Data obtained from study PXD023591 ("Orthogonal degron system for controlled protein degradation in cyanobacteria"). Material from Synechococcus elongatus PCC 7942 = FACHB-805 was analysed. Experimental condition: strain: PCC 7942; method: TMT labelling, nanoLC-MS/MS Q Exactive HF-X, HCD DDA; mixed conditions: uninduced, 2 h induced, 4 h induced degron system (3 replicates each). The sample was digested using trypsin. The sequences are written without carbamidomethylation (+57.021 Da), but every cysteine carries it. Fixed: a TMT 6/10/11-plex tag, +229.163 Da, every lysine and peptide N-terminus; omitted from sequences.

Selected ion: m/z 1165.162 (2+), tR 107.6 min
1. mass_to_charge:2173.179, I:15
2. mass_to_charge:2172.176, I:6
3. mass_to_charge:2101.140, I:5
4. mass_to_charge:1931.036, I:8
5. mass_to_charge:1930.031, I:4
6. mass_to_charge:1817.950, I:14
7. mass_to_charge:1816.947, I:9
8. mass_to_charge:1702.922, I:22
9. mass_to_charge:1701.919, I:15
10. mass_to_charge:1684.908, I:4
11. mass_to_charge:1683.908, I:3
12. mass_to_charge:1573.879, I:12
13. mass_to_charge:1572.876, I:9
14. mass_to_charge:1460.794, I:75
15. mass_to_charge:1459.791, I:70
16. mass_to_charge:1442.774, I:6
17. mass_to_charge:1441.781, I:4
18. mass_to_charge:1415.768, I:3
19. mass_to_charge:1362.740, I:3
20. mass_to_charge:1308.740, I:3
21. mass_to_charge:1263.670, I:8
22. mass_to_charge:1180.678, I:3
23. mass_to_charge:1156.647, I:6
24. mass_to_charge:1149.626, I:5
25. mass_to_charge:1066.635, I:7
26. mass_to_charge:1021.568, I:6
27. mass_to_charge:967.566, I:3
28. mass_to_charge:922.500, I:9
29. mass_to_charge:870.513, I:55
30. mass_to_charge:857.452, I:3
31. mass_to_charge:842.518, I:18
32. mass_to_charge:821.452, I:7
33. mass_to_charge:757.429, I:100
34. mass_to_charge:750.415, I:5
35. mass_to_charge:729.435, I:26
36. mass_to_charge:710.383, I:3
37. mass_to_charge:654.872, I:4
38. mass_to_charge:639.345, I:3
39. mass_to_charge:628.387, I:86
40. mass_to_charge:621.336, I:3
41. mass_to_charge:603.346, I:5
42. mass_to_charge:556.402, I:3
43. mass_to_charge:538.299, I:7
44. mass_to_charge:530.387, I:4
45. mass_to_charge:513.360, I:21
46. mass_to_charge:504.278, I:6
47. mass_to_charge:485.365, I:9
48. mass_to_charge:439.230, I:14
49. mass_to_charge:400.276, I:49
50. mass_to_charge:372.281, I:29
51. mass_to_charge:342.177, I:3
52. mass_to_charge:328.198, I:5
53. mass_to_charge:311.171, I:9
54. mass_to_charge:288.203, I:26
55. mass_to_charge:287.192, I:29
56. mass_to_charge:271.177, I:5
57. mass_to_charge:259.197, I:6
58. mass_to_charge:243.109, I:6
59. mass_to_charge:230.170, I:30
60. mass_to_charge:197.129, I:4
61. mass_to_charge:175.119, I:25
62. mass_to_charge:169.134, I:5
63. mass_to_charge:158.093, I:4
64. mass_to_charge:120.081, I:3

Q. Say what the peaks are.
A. {"y(1)": 175.119, "y(2)": 288.203, "y(4)": 504.278, "y(5)": 603.346, "y(6)": 750.415, "y(7)": 821.452, "y(8)": 922.500, "y(9)": 1021.568, "y(10)": 1149.626, "y(11)": 1263.670, "y(12)": 1362.740, "y(13)": 1459.791, "y(14)": 1572.876, "y(15)": 1701.919, "y(16)": 1816.947, "y(17)": 1930.031, "b(1)": 287.192, "b(2)": 400.276, "b(3)": 513.360, "b(4)": 628.387, "b(5)": 757.429, "b(6)": 870.513, "b(7)": 967.566, "b(8)": 1066.635, "b(9)": 1180.678, "b(10)": 1308.740, "y(1)-NH3": 158.093, "y(2)-NH3": 271.177, "y(13)-H2O": 1441.781, "y(13)-NH3": 1442.774, "y(15)-H2O": 1683.908, "a(1)": 259.197, "a(2)": 372.281, "a(3)": 485.365, "a(5)": 729.435, "a(6)": 842.518, "parent-NH3++": 1156.647, "internal PV-CO": 169.134, "internal PV": 197.129, "internal NQ": 243.109, "internal PVN": 311.171, "internal VNQ": 342.177, "internal PVNQ": 439.230, "internal PVNQV": 538.299, "internal PVNQVT": 639.345, "imm F": 120.081, "tag ion": 230.170, "y(13) isotope": 1460.794, "y(14) isotope": 1573.879, "y(15)-H2O isotope": 1684.908, "y(15) isotope": 1702.922, "y(16) isotope": 1817.950, "y(17) isotope": 1931.036}

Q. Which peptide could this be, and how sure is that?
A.
#1 GLIDEIPVNQVTAFVSELR	0.90

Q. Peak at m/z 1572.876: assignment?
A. You are looking at y(14) at m/z 1572.876, which corresponds to the last 14 residues (IPVNQVTAFVSELR), charge 1+.